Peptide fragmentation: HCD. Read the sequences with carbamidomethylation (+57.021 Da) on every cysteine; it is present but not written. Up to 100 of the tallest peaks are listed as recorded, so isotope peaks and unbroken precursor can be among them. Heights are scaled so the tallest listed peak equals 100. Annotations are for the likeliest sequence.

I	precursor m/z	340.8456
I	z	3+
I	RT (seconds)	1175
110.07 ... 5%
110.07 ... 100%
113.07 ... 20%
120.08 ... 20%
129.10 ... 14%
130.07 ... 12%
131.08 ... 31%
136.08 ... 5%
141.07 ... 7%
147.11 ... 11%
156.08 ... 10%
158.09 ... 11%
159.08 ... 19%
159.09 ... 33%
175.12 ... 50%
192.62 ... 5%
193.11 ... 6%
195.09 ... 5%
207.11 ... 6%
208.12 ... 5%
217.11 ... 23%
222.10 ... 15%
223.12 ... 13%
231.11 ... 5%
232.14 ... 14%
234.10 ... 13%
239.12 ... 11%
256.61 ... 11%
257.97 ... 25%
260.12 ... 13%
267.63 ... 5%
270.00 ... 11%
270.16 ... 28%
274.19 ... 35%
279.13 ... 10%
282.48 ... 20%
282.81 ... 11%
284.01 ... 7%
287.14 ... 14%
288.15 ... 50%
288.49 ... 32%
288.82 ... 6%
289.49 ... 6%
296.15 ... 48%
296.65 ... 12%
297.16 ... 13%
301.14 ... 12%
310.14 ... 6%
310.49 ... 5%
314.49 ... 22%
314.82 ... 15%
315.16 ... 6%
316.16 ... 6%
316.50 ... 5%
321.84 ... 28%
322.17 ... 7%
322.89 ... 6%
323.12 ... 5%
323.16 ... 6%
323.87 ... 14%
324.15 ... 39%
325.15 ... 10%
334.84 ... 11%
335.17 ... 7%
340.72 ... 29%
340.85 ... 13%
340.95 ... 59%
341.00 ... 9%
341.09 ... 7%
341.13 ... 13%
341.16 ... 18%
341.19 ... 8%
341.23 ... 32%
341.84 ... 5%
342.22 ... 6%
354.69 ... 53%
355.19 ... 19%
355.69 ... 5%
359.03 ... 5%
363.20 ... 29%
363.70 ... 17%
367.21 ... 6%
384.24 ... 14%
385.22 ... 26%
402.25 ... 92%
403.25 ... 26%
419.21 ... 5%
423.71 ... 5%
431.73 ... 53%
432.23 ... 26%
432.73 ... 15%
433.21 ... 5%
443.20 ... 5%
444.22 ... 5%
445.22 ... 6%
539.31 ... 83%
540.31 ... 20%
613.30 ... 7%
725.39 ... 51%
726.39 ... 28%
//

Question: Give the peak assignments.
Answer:
y(1)	175.12
y(2)	274.19
y(3)	402.25
y(4)	539.31
y(4)²⁺	270.16
y(5)	725.39
y(5)²⁺	363.20
y(6)²⁺	431.73
y(6)³⁺	288.15
y(7)³⁺	321.84
b(2)	159.08
b(5)²⁺	310.14
y(1)-NH3	158.09
y(3)-H2O	384.24
y(3)-NH3	385.22
y(3)-NH3²⁺	193.11
y(5)-NH3²⁺	354.69
b(2)-H2O	141.07
a(2)	131.08
precursor-H2O³⁺	334.84
precursor³⁺	340.85
int(TH)	239.12
int(HW)	324.15
immonium H	110.07
immonium W	159.09
y(6)³⁺ isotope	288.49
y(6)³⁺ 2nd isotope	288.82
y(7)³⁺ isotope	322.17
int(HW) isotope	325.15
y(5)-NH3²⁺ isotope	355.19
y(5)-NH3²⁺ 2nd isotope	355.69
y(5)²⁺ isotope	363.70
y(3) isotope	403.25
y(6)²⁺ isotope	432.23
y(6)²⁺ 2nd isotope	432.73
y(4) isotope	540.31
y(5) isotope	726.39

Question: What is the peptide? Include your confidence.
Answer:
#1 GTHWHQVR, 99%